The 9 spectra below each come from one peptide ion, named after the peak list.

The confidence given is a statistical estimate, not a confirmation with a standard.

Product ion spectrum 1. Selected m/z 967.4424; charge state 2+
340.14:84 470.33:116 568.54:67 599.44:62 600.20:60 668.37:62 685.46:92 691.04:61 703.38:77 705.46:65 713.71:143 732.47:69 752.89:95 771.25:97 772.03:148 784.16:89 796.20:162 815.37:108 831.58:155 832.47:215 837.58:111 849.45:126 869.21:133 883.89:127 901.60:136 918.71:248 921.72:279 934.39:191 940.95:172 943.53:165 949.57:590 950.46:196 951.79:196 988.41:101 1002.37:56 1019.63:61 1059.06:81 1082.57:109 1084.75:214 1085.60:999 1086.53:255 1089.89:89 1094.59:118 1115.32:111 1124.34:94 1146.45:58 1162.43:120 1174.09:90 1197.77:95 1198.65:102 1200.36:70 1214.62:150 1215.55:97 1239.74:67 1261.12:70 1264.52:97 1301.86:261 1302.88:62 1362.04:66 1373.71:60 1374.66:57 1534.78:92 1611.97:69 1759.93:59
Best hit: NAADNFSEPSESSGAITAR(+10) (highly likely)
Molecular formula: C72[13C]6H122N20[15N]4O33
Protein match: Titin (Ttn, A2ASS6)
Position in protein: 26470-26488
Fragment ions:
y11	1085.60
y13	1301.86
y11 iso1	1086.53
b8-NH3	832.47
y12	1214.62
y9	901.60
b8	849.45
b11	1162.43
y4	470.33
y10	988.41
y12 iso1	1215.55
y7	685.46
y3-NH3	340.14
b7-NH3	703.38
y7-NH3	668.37
y13 iso1	1302.88

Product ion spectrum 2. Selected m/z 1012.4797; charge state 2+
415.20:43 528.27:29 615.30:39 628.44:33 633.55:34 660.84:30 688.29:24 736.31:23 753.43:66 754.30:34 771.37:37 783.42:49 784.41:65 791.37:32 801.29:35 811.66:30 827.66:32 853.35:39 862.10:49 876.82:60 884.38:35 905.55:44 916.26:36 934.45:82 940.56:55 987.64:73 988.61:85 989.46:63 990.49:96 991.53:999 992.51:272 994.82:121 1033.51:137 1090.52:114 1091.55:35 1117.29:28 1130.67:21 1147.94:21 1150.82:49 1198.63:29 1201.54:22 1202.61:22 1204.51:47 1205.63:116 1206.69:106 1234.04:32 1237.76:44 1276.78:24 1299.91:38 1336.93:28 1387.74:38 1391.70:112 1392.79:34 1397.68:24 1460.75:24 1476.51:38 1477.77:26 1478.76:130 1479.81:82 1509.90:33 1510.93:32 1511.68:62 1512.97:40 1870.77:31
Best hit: ETAMLSWDVPENDGGAPVK(+8) (highly likely)
Molecular formula: C81[13C]6H134N20[15N]2O31S
Protein match: Titin (Ttn, A2ASS6)
Position in protein: 28081-28099
Fragment ions:
y10	991.53
y10 iso1	992.51
b9	1033.51
y14	1478.76
y12	1205.63
y11	1090.52
y13	1391.70
y12 iso1	1206.69
b8	934.45
y14 iso1	1479.81
y16++	862.10
b4-H2O	415.20
b6-H2O	615.30
y11 iso1	1091.55
y13 iso1	1392.79
a7	791.37
b5-H2O	528.27
b10	1130.67

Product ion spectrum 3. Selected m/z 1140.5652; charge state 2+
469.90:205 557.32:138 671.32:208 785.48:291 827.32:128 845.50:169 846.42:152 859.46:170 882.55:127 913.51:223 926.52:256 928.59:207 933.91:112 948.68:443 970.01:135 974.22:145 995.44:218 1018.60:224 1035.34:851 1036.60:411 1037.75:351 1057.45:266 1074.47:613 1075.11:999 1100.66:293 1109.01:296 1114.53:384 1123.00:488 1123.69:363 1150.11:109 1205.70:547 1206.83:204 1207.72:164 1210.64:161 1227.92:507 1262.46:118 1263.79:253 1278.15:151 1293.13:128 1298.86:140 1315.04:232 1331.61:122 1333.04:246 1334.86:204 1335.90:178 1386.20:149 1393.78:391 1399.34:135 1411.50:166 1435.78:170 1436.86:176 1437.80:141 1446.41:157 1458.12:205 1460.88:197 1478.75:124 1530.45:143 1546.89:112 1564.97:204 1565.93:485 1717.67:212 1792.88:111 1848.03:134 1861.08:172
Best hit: EATISTLETEGISYLDSSDIK(+8) (almost certain)
Molecular formula: C91[13C]6H158N20[15N]2O40
Protein match: Microtubule-actin cross-linking factor 1, isoforms 1/2/3/4 (Macf1, Q9QXZ0)
Position in protein: 3157-3177
Fragment ions:
y9	1035.34
y11	1205.70
y8	948.68
b11-H2O	1114.53
y7	785.48
b10-H2O	1057.45
y9-NH3	1018.60
b9-H2O	928.59
y11 iso1	1206.83
y12	1334.86
y14	1564.97
y12 iso1	1335.90
y13 iso1	1436.86
y13	1435.78
b8	845.50
y5	557.32
y17-H2O	1848.03
b8-H2O	827.32
y14-H2O	1546.89
b17-H2O	1792.88

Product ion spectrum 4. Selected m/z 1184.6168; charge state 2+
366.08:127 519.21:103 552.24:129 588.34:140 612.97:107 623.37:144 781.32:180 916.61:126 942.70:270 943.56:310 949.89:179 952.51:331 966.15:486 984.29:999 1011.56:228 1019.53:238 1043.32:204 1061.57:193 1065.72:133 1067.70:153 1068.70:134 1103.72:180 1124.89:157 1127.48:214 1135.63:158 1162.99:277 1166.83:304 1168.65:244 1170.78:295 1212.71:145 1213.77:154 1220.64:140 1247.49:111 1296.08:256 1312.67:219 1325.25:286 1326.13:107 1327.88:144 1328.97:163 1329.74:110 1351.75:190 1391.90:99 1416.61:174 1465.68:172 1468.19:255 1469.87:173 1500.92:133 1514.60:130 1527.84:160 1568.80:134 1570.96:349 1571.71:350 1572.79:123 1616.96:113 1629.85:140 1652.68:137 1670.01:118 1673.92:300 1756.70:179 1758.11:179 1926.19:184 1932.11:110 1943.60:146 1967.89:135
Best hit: VSGSAPISVGWFLDGNEIISSPK(+8) (highly likely)
Molecular formula: C101[13C]6H166N24[15N]2O34
Protein match: Titin (Ttn, A2ASS6)
Position in protein: 7652-7674
Fragment ions:
y18++	984.29
y14	1570.96
y9	952.51
y19++	1019.53
y7	781.32
y16	1756.70
b14	1416.61
y10	1067.70
y12	1327.88
y15	1670.01

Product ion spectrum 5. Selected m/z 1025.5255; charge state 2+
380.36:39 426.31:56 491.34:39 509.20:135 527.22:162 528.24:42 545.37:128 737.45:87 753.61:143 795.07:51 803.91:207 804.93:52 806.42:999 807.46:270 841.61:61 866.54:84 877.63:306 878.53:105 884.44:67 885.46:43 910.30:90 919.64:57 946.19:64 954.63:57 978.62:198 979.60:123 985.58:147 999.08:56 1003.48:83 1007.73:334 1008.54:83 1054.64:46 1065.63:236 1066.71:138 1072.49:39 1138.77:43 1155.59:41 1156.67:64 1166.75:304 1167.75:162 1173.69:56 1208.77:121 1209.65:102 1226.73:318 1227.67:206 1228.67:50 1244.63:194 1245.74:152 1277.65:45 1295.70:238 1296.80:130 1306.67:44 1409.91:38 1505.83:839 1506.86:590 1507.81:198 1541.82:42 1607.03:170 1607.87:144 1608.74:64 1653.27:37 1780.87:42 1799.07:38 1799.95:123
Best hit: AAATETPIETSTAPSLEGAPK(+8) (almost certain)
Molecular formula: C81[13C]6H144N20[15N]2O34
Protein match: Nascent polypeptide-associated complex subunit alpha, muscle-specific form (Naca, P70670)
Position in protein: 1681-1701
Fragment ions:
y8	806.42
y15	1505.83
y15 iso1	1506.86
b13-H2O	1226.73
y9	877.63
y12	1166.75
y8 iso1	807.46
y13	1295.70
y11	1065.63
y16++	803.91
b13-H2O iso1	1227.67
y10	978.62
b13	1244.63
y16	1607.03
b6-H2O	527.22
y12 iso1	1167.75
b13 iso1	1245.74
b10	985.58
y16 iso1	1607.87
y15++	753.61
y11 iso1	1066.71
y5	509.20
y13 iso1	1296.80
b6	545.37
y10 iso1	979.60
y9 iso1	878.53
b8-H2O	737.45
b9-H2O	866.54
b9	884.44
y19++	954.63
b5-H2O	426.31
b12	1173.69
y16-H2O++	795.07
b11-H2O	1054.64
y13-H2O	1277.65
b9 iso1	885.46
b19-H2O	1780.87
b6-H2O iso1	528.24
b16	1541.82
b12-H2O	1155.59
b11	1072.49
y4	380.36
y5-H2O	491.34
b19	1799.07

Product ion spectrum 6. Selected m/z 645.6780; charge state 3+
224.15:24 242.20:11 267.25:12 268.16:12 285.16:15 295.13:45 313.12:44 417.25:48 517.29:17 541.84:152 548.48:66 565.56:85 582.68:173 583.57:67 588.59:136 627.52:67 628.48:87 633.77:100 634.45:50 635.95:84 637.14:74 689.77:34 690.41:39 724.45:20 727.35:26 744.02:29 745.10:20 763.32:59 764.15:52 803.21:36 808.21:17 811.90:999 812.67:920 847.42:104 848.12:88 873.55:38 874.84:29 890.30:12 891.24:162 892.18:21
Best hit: GPSAPFVSPHSSTR(+10)PPPAK(+8) (highly likely)
Molecular formula: C74[13C]12H133N19[15N]6O25
Protein match: 28S rRNA (cytosine-C(5))-methyltransferase (Nop2, Q922K7)
Position in protein: 760-778
Fragment ions:
y15++	811.90
y17++ or b18++	891.24
y15+++	541.84
y16++	847.42
a7	628.48
y16+++	565.56
y10++	548.48
y14++	763.32
b4-H2O	295.13
b4	313.12
b3-H2O	224.15
y5	517.29
b3	242.20

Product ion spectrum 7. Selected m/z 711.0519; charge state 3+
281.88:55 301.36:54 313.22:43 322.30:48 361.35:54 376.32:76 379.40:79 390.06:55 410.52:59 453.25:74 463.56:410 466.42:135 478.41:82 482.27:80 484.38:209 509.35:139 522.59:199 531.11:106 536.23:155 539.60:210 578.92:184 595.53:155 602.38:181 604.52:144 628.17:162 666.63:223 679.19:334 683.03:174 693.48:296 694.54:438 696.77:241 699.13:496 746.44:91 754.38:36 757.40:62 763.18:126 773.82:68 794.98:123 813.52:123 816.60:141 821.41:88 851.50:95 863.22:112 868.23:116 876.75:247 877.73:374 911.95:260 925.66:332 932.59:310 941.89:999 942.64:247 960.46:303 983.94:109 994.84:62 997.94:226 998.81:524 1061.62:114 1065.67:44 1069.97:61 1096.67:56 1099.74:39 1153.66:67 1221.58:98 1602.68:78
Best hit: K(+8)IEGAQNQGK(+8)K(+8)PEGTSNQGK(+8) (highly likely)
Molecular formula: C62[13C]24H147N21[15N]8O32
Protein match: Ribosome-binding protein 1 (Rrbp1, Q99PL5)
Fragment ions:
y18++	941.89
y9++	463.56
y9	925.66
y18-H2O++	932.59
b18++	960.46
y19++	997.94
y10-H2O++	522.59
y13-H2O++	683.03
y12++	628.17
b10++	536.23
y17-H2O++	868.23
y10	1061.62
b3	379.40
b3-H2O	361.35

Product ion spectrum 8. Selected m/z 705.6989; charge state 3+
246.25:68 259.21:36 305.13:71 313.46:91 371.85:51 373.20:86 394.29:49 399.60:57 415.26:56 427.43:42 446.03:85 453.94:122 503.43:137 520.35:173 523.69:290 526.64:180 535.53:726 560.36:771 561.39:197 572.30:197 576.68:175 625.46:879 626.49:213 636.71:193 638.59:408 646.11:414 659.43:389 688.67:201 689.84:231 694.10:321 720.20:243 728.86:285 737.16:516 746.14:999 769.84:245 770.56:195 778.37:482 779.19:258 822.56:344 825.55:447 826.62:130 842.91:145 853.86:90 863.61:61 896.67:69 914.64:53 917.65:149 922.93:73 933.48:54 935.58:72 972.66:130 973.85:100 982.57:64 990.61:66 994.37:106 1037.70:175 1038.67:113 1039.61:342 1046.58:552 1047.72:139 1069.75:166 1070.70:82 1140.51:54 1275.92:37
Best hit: K(+8)K(+8)GEAEEEEPFSLPLTER(+10) (highly likely)
Molecular formula: C73[13C]18H145N15[15N]8O33
Protein match: Titin (Ttn, A2ASS6)
Position in protein: 16525-16542
Fragment ions:
b13++	746.14
y5	625.46
y9++	535.53
b9	1046.58
b13-H2O++	737.16
y7	825.55
b11++	646.11
b6	659.43
b9++	523.69
y12++	728.86
y5 iso1	626.49
b10++	572.30
b7-H2O	770.56
y9	1069.75
b8	917.65
b9 iso1	1047.72
y7 iso1	826.62
y8	972.66
y8 iso1	973.85
y5++ or b3-NH3	313.46
y9 iso1	1070.70
y3	415.26

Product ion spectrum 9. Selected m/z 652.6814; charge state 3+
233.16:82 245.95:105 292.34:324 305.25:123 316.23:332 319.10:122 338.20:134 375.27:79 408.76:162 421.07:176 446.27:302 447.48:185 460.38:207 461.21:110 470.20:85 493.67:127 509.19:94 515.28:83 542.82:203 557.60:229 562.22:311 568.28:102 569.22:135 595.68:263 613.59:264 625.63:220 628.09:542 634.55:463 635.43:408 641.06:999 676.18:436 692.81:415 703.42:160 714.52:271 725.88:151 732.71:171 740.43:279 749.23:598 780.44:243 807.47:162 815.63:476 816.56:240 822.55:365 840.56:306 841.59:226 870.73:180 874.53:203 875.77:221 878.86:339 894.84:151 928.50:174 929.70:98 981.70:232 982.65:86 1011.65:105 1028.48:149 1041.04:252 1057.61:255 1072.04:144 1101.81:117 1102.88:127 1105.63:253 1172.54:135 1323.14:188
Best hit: SVWK(+8)DDTSTILELFSAK(+8) (almost certain)
Molecular formula: C76[13C]12H138N16[15N]4O29
Protein match: Titin (Ttn, A2ASS6)
Position in protein: 5703-5719
Fragment ions:
b13++	749.23
b11++	628.09
y7	815.63
b12++	692.81
b14++	822.55
b7	840.56
y7 iso1	816.56
y4	460.38
y8	928.50
b9	1028.48
y8 iso1	929.70
b4	509.19

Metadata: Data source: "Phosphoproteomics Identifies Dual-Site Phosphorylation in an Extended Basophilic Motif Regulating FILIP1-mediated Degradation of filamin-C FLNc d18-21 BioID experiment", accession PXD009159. The sample is from Mus musculus. Sample details: strain: C2; material: myotubes; treatment: electrical pulse stimulation 4 h; time: differentiation day 4; extract: streptavidin pull-down of biotinylated proteins; mixed conditions: BirA* control, BirA*-FLNc d18-21 with biotin, BirA*-FLNc d18-21 without biotin. The sample was digested using trypsin. The experiment used LTQ Orbitrap Elite as its mass spectrometer. MS2 resolution: low (0.5 m/z tolerance).